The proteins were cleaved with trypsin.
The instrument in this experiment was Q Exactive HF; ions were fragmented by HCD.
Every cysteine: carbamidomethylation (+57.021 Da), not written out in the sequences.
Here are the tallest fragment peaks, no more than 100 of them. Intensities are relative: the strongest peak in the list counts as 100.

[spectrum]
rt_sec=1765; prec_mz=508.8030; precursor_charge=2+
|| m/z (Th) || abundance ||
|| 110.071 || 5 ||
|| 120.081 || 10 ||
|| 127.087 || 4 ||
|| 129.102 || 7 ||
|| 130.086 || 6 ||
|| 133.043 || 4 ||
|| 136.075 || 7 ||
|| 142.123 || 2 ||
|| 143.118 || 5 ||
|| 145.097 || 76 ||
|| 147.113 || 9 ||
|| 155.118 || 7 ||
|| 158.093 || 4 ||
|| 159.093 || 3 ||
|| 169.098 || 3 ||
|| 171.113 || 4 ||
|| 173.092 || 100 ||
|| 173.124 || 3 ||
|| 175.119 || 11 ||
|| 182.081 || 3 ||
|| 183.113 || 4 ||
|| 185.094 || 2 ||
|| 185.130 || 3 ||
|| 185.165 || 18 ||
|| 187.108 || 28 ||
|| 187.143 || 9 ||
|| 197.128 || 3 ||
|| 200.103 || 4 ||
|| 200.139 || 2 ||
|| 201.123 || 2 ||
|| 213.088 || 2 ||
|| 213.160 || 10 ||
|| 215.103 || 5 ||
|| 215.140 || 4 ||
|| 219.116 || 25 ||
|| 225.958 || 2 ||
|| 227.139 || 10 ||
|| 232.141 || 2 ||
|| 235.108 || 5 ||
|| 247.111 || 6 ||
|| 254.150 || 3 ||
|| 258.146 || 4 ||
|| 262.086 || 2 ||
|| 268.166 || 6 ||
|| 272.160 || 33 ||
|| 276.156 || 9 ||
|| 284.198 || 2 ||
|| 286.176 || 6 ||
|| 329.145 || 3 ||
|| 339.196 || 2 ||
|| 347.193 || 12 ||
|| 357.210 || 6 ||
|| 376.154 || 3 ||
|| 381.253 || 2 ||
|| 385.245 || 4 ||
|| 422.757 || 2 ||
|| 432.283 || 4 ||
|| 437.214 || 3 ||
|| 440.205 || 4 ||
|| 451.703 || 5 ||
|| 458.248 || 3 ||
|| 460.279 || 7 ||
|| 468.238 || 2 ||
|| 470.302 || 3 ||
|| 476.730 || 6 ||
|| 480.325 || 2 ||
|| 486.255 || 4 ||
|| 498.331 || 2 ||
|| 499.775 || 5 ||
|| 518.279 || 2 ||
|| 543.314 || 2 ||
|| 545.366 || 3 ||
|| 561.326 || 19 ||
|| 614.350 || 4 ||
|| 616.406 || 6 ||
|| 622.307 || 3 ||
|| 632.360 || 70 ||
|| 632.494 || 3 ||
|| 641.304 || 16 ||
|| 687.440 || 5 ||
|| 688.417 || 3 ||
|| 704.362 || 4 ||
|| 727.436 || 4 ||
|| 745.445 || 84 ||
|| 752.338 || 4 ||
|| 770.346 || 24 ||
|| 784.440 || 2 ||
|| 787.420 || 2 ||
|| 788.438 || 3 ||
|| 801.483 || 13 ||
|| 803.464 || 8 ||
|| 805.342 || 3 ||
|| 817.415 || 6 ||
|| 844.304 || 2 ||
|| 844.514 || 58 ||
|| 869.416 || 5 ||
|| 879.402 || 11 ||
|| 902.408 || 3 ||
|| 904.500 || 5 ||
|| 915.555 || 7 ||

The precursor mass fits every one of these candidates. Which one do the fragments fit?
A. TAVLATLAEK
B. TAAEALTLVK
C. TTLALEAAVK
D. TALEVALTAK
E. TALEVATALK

A
Matched ions (b and y): 13 for A, 5 for B, 2 for C, 7 for D and 7 for E.

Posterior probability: 0.99
Marked peaks:
- y1-H2O, 129.102
- y1-NH3, 130.086
- int AV-CO, 143.118
- a2, 145.097
- y1, 147.113
- int AV, 171.113
- b2, 173.092
- int LA, 185.130
- int VL-CO, 185.165
- int TL-CO, 187.143
- int TL-H2O, 197.128
- int VL, 213.160
- int TL, 215.140
- b3-H2O, 254.150
- y2-H2O, 258.146
- int LAT-H2O, 268.166
- b3, 272.160
- y2, 276.156
- int AVL, 284.198
- int LAT, 286.176
- y3, 347.193
- b4, 385.245
- y8²⁺, 422.757
- y4, 460.279
- y5-H2O, 543.314
- y5, 561.326
- y6-H2O, 614.350
- y6, 632.360
- y7-H2O, 727.436
- y7, 745.445
- y8, 844.514
- y9, 915.555
Further peaks fit a co-eluting peptide: M[Oxidation]VEGFFDR (2+, m/z 508.73): y1 175.119, b2 247.111, b3 376.154, y3 437.214, y5 641.304, y6 770.346, y7 869.416